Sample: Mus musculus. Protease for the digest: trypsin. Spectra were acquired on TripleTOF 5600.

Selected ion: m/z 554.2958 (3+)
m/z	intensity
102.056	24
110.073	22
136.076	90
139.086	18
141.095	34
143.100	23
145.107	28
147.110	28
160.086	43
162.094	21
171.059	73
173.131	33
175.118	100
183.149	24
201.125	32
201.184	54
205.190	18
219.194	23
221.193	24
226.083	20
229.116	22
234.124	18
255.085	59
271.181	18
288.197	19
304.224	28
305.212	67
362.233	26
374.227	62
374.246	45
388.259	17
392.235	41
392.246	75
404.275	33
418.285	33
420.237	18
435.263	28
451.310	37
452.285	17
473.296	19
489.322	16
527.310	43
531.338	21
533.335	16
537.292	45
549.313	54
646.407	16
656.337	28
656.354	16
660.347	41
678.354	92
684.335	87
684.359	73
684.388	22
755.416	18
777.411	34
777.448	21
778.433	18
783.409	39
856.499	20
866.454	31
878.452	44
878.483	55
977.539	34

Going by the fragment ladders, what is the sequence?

With a charge of 3+, the precursor at m/z 554.2958 amounts to 1659.866 Da as a neutral molecule.

y series, read from the C-terminus, starting from water plus a proton (19.018):
y1 175.118: +156.100 = R
y3 435.263: +260.145 = a gap (could be F + L/I, in either order)
y4 549.313: +114.050 = N
y5 678.354: +129.041 = E
y6 777.411: +99.057 = V
y8 977.539: +200.128 = a gap (could be L/I + S, or T + V, in either order)
Last y ion to MH+: 683.33 = residues left unassigned

Reading the b ions from the N-terminus, with a proton (1.007) as the start:
b1 392.246: +391.239 = S with the terminal +304.21
b3 684.359: +292.113 = a gap (could be E + Y, in either order)
b4 783.409: +99.050 = V

Joining the ladders at b 783.409 and y 777.411: 101.06 = T

From these steps alone: [+304.2054]-S<gap 292.113>VTVEN<gap 260.145>R.

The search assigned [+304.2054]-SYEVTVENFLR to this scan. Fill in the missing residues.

Gap 292.113 -> YE (292.106)
Gap 260.145 -> FL (260.152)
Its calculated mass is 1659.877 Da, and the precursor gives 1659.866.

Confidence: near certain
Peak assignments: 175.118 [y(1)], 435.263 [y(3)], 549.313 [y(4)], 678.354 [y(5)], 777.411 [y(6)], 878.483 [y(7)], 977.539 [y(8)], 392.246 [b(1)], 684.359 [b(3)], 783.409 [b(4)], 271.181 [y(2)-NH3], 660.347 [y(5)-H2O], 537.292 [b(2)-H2O], 866.454 [b(5)-H2O], 527.310 [a(2)], 656.354 [a(3)], 102.056 [E immonium], 136.076 [Y immonium], 305.212 [whole tag]